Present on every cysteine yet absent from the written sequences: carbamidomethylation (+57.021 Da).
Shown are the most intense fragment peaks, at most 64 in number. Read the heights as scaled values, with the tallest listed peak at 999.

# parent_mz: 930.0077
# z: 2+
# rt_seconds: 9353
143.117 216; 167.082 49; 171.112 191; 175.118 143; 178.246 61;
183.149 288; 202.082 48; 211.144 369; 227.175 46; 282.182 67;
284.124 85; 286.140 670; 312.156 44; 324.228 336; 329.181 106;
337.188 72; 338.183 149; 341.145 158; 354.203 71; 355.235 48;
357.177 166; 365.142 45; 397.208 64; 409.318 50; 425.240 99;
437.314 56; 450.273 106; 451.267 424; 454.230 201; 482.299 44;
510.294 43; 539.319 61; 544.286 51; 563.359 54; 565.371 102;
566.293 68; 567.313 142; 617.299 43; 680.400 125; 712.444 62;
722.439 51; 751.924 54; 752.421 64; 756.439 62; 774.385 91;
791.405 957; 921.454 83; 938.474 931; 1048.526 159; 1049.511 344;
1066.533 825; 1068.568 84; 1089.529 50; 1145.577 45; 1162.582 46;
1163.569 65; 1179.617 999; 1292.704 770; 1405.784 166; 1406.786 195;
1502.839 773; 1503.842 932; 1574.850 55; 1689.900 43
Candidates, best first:
1. GIDAPILLQFPQDIYR (99%)
PTMs: none
Theoretical neutral mass: 1857.9989 Da
Bonds covered: 13 of 15
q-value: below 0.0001
Species: Caenorhabditis elegans
Neutral mass: 1858.001 Da
Peak assignments: [(175.118, "y1"), (338.183, "y2"), (451.267, "y3"), (566.293, "y4"), (791.405, "y6"), (938.474, "y7"), (1066.533, "y8"), (1179.617, "y9"), (1292.704, "y10"), (1405.784, "y11"), (1502.839, "y12"), (751.924, "y12 2+"), (171.112, "b2"), (286.140, "b3"), (357.177, "b4"), (454.230, "b5"), (567.313, "b6"), (680.400, "b7"), (774.385, "y6-NH3"), (921.454, "y7-NH3"), (1048.526, "y8-H2O"), (1049.511, "y8-NH3"), (1162.582, "y9-NH3"), (143.117, "a2"), (329.181, "a4"), (539.319, "a6"), (183.149, "internal PI-CO"), (211.144, "internal PI"), (227.175, "internal IL"), (282.182, "internal API"), (284.124, "internal DAP"), (324.228, "internal PIL"), (341.145, "internal PQD"), (355.235, "internal LLQ"), (397.208, "internal IDAP"), (437.314, "internal PILL"), (565.371, "internal PILLQ"), (712.444, "internal PILLQF"), (752.421, "y12 2+ isotope"), (1406.786, "y11 isotope"), (1503.842, "y12 isotope")]

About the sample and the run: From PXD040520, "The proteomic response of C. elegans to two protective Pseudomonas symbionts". The sample is from Caenorhabditis elegans. Conditions of this sample: material: whole body; genotype: wild type; treatment: Pseudomonas lurida MYb11; time: 12 h post L4 (young adult); medium: peptone-free medium plates. Protein cleavage by trypsin. Instrument and fragmentation method: Orbitrap Fusion Lumos, HCD.